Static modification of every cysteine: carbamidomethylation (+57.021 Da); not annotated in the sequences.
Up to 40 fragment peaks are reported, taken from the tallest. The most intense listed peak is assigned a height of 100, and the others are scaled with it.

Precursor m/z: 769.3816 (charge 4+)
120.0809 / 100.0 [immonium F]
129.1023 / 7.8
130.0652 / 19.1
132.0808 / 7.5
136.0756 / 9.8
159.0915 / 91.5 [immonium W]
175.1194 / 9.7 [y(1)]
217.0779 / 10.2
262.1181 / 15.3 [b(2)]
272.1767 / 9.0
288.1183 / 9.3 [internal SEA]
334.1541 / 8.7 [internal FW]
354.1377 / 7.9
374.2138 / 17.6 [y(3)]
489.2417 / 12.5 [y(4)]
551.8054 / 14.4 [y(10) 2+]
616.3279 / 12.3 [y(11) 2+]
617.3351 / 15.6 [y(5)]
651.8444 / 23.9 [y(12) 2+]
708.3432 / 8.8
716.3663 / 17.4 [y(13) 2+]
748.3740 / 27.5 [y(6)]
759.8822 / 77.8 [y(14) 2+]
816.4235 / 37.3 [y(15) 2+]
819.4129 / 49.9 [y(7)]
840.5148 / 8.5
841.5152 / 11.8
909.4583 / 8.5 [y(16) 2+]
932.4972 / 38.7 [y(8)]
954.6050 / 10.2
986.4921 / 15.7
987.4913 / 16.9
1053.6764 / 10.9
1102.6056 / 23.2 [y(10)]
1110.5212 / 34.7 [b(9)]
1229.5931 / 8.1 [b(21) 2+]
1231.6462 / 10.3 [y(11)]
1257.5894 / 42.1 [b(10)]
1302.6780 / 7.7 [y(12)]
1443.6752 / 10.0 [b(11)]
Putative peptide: FNTSIRDFEFWLSEAEGLLAMKDQAR
ID confidence: very high, 99%
Other contenders: -
PTMs: none; Calculated mass: 3073.4968 Da; Explained intensity: 82%; Source protein: Spectrin alpha chain, erythrocytic 1 (Spta1, P08032); Precursor neutral mass: 3073.497 Da

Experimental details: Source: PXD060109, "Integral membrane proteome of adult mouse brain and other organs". Species sampled: Mus musculus. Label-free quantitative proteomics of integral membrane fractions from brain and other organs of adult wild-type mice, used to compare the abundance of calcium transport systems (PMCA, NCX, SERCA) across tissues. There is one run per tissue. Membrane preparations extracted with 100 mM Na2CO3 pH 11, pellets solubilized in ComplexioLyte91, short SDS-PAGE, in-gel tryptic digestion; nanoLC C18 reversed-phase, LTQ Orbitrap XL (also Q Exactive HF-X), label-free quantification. Conditions of this sample: genotype: wild type; material: lung; extract: integral membrane fraction (carbonate-extracted); time: adult. Cleavage enzyme: trypsin.